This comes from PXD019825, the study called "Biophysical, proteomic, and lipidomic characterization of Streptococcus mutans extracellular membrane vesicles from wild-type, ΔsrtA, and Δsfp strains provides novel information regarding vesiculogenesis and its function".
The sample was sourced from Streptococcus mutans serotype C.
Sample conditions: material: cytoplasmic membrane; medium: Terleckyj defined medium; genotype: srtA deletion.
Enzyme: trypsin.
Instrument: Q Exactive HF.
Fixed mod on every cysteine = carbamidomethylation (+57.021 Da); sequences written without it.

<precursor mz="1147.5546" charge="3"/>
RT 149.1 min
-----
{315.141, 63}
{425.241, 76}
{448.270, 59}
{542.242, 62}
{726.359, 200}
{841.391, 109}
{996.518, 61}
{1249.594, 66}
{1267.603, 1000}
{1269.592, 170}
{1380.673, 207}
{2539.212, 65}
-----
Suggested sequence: NSDGDTFTLNPIVDISGWQLPSEIDYDTLSK
Match confidence: 0.60
Competing matches: none
Interpreted peaks: int WQ (315.141); y4 (448.270); int PSEID (542.242); y6 (726.359); y7 (841.391); y11-H2O (1249.594); y11 (1267.603); y12 (1380.673)